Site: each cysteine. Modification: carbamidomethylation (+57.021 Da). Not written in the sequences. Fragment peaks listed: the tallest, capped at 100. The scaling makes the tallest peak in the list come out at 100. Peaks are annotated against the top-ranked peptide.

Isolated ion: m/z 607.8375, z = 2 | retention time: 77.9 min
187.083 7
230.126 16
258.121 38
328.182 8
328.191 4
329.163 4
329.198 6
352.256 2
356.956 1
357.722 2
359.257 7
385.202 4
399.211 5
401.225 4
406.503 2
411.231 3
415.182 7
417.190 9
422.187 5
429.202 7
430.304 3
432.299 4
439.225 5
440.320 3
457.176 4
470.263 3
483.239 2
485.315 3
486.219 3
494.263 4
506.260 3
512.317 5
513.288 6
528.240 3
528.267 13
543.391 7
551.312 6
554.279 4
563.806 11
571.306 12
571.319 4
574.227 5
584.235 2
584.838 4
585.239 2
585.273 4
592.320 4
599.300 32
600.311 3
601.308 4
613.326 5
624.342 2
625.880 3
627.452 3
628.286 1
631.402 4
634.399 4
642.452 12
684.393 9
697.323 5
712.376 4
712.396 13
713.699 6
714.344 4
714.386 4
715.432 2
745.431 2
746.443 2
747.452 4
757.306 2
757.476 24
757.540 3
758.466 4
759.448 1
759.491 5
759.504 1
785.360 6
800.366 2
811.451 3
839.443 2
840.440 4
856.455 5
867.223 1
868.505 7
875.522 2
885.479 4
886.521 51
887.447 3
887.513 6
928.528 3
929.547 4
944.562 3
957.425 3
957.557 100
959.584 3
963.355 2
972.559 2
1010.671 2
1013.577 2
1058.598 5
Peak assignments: 430.304 y4+, 543.391 y5+, 642.452 y6+, 757.476 y7+, 886.521 y8+, 957.557 y9+, 258.121 b2+, 329.163 b3+, 868.505 y8-H2O+, 563.806 y10-NH3++, 230.126 a2+, 328.182 int DVL, 415.182 int AEDV
Likeliest peptide: AWAEDVLALVK (0.99)
Mods: none
Molecular formula: C57H91N13O16
Intensity explained: 43%
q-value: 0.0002
From protein: 1-phosphatidylinositol 4,5-bisphosphate phosphodiesterase beta-2 (PLCB2, Q00722)
Measured neutral mass: 1213.660 Da

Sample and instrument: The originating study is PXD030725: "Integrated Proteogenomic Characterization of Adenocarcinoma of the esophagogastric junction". The origin of the sample is Homo sapiens. The protease used was trypsin. Mass spectrometer: autoflex.